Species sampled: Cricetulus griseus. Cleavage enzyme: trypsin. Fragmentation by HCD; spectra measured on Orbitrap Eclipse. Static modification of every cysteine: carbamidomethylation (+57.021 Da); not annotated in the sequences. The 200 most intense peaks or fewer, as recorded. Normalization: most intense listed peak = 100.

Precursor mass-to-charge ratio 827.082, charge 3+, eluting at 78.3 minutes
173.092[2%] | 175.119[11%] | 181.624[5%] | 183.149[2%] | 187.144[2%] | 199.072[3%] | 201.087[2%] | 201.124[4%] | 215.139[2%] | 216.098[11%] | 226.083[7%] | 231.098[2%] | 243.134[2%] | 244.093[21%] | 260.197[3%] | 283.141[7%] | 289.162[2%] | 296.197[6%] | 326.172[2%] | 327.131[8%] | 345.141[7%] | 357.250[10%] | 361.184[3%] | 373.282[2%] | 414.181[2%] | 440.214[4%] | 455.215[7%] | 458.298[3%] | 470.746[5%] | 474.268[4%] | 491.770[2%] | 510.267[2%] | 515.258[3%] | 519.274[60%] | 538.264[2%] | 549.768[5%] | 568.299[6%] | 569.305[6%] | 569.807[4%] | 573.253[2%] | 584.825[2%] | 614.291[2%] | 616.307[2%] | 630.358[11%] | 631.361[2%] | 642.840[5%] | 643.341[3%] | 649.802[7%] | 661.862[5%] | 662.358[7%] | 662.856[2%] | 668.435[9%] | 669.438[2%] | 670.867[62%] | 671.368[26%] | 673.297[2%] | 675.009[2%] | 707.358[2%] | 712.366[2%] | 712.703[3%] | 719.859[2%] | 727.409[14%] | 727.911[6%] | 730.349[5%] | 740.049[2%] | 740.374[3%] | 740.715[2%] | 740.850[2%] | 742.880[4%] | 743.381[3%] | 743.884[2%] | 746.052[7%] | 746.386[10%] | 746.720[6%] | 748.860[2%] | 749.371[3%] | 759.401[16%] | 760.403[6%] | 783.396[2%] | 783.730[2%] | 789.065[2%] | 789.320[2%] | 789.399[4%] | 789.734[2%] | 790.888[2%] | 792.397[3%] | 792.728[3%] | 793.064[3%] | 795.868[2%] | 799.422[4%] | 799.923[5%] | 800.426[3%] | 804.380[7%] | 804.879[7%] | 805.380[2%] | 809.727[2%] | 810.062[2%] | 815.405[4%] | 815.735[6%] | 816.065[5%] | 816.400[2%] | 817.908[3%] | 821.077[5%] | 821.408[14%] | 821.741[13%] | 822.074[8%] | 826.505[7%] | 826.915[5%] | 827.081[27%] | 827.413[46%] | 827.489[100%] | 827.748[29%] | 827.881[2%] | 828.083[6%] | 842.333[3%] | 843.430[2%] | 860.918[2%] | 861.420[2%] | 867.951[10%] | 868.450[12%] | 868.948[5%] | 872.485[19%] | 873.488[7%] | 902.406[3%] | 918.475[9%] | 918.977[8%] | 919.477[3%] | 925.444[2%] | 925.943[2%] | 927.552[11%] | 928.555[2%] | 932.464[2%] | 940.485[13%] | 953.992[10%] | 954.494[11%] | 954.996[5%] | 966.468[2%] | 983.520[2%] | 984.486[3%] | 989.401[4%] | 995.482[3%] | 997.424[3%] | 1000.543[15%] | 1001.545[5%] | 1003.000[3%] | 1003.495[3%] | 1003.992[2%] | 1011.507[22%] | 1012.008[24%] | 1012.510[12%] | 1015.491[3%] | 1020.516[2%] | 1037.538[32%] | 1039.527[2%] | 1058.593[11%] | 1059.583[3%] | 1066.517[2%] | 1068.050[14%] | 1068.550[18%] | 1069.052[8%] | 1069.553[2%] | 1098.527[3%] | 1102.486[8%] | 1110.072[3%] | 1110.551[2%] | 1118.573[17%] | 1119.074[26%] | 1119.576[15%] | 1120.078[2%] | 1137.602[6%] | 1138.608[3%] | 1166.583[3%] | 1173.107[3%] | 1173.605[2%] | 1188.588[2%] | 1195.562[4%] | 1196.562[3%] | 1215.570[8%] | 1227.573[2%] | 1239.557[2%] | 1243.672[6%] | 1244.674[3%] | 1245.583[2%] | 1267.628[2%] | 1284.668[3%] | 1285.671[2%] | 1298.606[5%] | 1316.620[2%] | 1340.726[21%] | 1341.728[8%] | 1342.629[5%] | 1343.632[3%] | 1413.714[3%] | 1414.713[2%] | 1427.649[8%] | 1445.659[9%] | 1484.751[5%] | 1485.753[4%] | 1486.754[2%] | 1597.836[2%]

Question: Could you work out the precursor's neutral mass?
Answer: The m/z less the proton mass (1.00728), all multiplied by 3, is 2478.224 Da.

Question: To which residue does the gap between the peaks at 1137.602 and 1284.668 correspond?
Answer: The gap comes to 147.066. The residue that fits is phenylalanine (F), residue mass 147.068.

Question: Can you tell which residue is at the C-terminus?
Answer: Arginine (R)

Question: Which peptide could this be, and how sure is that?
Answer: NETLDATHLAEFHQIEGVIADR
Probability correct: 0.99

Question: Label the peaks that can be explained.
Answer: 827.41 precursor^3 13C | 827.75 precursor^3 13C2 | 827.08 precursor^3 | 1119.07 y_20^2 13C | 1012.01 y_18^2 13C | 1011.51 y_18^2 | 244.09 b_2 | 872.49 y_8 | 1068.55 y_19^2 13C | 1118.57 y_20^2 | 759.40 y_7 | 1119.58 y_20^2 13C2 | 1000.54 y_9 | 1068.05 y_19^2 | 821.41 precursor-NH3^3 | 821.74 precursor-NH3^3 13C | 868.45 y_15^2 13C | 1012.51 y_18^2 13C2 | 630.36 y_6 | 954.49 y_17^2 13C | 175.12 y_1 | 216.10 a_2 | 953.99 y_17^2 | 746.39 y_20^3 13C | 867.95 y_15^2 | 918.48 y_16^2 | 327.13 b_3-H2O | 1069.05 y_19^2 13C2 | 918.98 y_16^2 13C | 822.07 precursor-NH3^3 13C2 | 345.14 b_3 | 804.88 b_14^2 13C | 804.38 b_14^2 | 226.08 b_2-H2O | 873.49 y_8 13C | 746.05 y_20^3 | 1137.60 y_10 | 828.08 precursor^3 13C3 | 746.72 y_20^3 13C2 | 760.40 y_7 13C | 1342.63 b_12 | 1484.75 y_13 | 1001.55 y_9 13C | 642.84 y_11^2 | 955.00 y_17^2 13C2 | 868.95 y_15^2 13C2 | 799.92 y_14^2 13C | 821.08 precursor-H2O^3 | 799.42 y_14^2 | 1195.56 b_11 | 742.88 y_13^2 | 789.40 y_21^3 13C | 440.21 b_4-H2O | 1485.75 y_13 13C | 474.27 y_4 | 743.38 y_13^2 13C | 1284.67 y_11 | 712.70 y_19^3 13C | 643.34 y_11^2 13C | 1003.50 y_18-NH3^2 13C | 1343.63 b_12 13C | 919.48 y_16^2 13C2 | 1413.71 y_12 | 1138.61 y_10 13C | 1003.00 y_18-NH3^2 | 800.43 y_14^2 13C2 | 361.18 y_3 | 995.48 b_9 | 1196.56 b_11 13C | 414.18 int(EFH) | 1120.08 y_20^2 13C3 | 631.36 y_6 13C | 805.38 b_14^2 13C2 | 1597.84 y_14 | 860.92 b_15^2 | 925.44 b_16^2 | 925.94 b_16^2 13C | 789.07 y_21^3 | 573.25 b_5 | 1285.67 y_11 13C | 861.42 b_15^2 13C | 983.52 y_9-NH3 | 1003.99 y_18-NH3^2 13C2 | 1414.71 y_12 13C | 712.37 y_19^3 | 789.73 y_21^3 13C2 | 707.36 y_12^2 | 1066.52 b_10 | 491.77 y_9-H2O^2 | 743.88 y_13^2 13C2 | 1486.75 y_13 13C2 | 1069.55 y_19^2 13C3 | 795.87 b_14-NH3^2
Likely also present: ISLPGQMTGTPITPLK [z=2] - 201.12 b_2 | 260.20 y_2 | 357.25 y_3 | 458.30 y_4 | 668.44 y_6 | 826.51 y_8 | 927.55 y_9 | 1058.59 y_10 | 1243.67 y_12 | 1340.73 y_13